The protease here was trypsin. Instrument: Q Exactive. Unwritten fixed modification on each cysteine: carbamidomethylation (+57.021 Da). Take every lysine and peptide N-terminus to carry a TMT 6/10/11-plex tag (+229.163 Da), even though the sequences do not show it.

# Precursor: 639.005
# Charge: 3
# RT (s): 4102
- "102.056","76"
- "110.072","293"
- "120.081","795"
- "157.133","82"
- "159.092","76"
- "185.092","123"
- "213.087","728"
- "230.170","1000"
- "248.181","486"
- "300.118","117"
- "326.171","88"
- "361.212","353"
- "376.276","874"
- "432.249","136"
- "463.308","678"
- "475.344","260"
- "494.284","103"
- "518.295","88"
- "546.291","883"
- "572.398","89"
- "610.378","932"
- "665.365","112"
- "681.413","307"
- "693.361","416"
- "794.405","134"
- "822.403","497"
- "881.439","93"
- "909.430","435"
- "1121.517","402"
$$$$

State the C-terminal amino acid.
That is lysine (K).

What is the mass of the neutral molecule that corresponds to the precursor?
Neutral mass = 3 × (m/z − 1.00728) = 1913.993 Da.

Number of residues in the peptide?
It contains 13 residues.

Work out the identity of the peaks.
376.28 is y(1) +K | 463.31 is y(2) +S | 610.38 is y(3) +F | 681.41 is y(4) +A | 361.21 is b(1) +M | 432.25 is b(2) +A | 546.29 is b(3) +N | 693.36 is b(4) +F | 822.40 is b(5) +E | 909.43 is b(6) +S | 1121.52 is b(8) +PD | 518.30 is a(3) | 665.37 is a(4) | 794.41 is a(5) | 881.44 is a(6) | 185.09 is SP internal | 213.09 is PD internal | 300.12 is SPD internal | 326.17 is PDL internal | 102.06 is Imm-E | 120.08 is Imm-F | 230.17 is tag ion

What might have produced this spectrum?
MANFESPDLAFSK [near certain, 99%]

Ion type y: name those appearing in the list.
y1, y2, y3 and y4.

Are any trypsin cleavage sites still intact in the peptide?
The peptide contains none.

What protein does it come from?
(S)-2-hydroxy-acid oxidase (hao1, A4FVH7), residues 183 to 195.